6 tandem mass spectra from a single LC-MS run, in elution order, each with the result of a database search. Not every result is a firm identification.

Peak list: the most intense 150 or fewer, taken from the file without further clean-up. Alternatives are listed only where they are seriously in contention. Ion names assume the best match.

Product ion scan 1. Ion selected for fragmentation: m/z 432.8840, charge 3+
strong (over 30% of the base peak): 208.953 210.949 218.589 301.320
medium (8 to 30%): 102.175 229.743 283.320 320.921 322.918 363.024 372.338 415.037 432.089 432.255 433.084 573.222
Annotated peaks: nothing assigned
Shortlist: none found
Observed mass: 1295.630 Da

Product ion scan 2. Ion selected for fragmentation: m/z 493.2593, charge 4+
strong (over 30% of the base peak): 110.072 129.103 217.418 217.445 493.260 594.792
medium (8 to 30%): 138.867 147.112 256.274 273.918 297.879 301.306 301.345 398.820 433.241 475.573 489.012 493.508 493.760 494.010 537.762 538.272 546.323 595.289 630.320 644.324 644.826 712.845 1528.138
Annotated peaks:
y1 147.112
y4 433.241
y5 546.323
b9^2+ 537.762
b10^2+ 594.792
b11^2+ 644.324
b12^2+ 712.845
b12^3+ 475.573
y1-H2O 129.103
p-NH3^4+ 489.012
p^4+ 493.260
Imm-H 110.072
p^4+ M+1 493.508
p^4+ M+2 493.760
p^4+ M+3 494.010
b10^2+ M+1 595.289
b11^2+ M+1 644.826
Shortlist:
1. SQRRTSTQENVHLSQAK [90%]
Observed mass: 1969.008 Da; Order not fixed by the main ion series: S1-E9, S14-A16

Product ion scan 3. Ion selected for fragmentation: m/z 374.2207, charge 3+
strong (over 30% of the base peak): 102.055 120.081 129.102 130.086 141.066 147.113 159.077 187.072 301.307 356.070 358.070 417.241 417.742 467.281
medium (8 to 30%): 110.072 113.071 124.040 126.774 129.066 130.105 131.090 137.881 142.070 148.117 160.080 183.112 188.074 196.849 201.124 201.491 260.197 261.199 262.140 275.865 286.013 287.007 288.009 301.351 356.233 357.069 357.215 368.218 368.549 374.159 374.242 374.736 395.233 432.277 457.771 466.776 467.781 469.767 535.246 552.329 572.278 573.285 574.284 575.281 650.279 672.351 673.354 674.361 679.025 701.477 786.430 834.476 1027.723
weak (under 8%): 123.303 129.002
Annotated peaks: nothing assigned
Shortlist: not identified
Observed mass: 1119.640 Da

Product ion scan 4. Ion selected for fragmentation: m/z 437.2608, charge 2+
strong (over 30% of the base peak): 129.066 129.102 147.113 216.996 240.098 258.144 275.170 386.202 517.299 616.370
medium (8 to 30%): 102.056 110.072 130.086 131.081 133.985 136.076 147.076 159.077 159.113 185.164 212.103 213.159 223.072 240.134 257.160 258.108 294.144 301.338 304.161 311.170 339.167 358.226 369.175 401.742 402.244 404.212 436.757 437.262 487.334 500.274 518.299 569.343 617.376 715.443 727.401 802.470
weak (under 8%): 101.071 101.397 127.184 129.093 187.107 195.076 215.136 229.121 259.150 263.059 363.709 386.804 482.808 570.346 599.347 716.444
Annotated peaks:
y1 147.113
y4 487.334
y5 616.370
y6 715.443
y6^2+ 358.226
y7 802.470
y7^2+ 401.742
b2 159.077
b3 258.144
b7 727.401
y1-H2O 129.102
y1-NH3 130.086
y5-NH3 599.347
b3-H2O 240.134
b4-H2O 369.175
a2 131.081
p^2+ 437.262
Imm-E 102.056
b3 M+1 259.150
y5 M+1 617.376
y6 M+1 716.444
Shortlist:
1. ASVEARLK [85%]
2. something unlisted [15%]
Observed mass: 872.507 Da; Order not fixed by the main ion series: A5-L7

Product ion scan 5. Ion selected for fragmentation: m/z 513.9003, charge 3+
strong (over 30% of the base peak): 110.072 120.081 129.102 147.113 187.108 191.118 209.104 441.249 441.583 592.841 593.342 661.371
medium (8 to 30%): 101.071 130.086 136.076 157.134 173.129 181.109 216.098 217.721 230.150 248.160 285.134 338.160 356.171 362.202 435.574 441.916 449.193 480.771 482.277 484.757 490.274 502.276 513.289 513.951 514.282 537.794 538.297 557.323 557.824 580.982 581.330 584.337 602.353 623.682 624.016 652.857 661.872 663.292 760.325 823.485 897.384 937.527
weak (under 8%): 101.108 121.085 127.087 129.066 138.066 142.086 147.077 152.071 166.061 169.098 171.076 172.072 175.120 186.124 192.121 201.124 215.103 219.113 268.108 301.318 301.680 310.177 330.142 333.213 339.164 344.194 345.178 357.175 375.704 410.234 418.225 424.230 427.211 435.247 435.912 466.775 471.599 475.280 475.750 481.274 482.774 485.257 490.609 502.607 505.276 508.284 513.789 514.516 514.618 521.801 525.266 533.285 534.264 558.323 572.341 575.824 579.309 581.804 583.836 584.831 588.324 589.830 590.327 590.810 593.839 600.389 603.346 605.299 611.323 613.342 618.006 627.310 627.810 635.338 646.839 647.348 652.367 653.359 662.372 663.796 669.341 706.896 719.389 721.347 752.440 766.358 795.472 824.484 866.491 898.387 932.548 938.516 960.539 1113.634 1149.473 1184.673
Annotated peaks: nothing assigned
Shortlist: no reliable match
Observed mass: 1538.679 Da
A peptide near this m/z would explain some peaks: AFHAALRNSPINTK [z=3] - y1 147.113, b2 219.113, y2 248.160, b3 356.171, y3 362.202, b4 427.211, y5 572.341, y10 1113.634, y11 1184.673

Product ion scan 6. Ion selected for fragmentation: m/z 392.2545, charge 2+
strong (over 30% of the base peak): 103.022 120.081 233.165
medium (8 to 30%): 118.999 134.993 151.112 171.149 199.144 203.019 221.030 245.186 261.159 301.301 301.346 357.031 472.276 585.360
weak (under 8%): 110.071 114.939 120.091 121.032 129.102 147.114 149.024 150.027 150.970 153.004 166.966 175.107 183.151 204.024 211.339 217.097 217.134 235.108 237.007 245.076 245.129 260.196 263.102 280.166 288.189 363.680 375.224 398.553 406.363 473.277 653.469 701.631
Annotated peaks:
y1 147.114
y4 472.276
y5 585.360
b2 199.144
y1-H2O 129.102
a2 171.149
y4 M+1 473.277
Shortlist:
1. VVILDPK [30%]
2. something unlisted [70%]
Observed mass: 782.494 Da

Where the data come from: Species: Mus musculus. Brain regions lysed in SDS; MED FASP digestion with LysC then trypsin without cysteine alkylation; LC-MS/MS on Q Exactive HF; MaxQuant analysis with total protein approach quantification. The sample: strain: C57BL/10J; extract: SDS lysate, MED FASP LysC and trypsin digest. Cleavage enzyme: trypsin. Note that the data were acquired on Q Exactive HF with HCD fragmentation.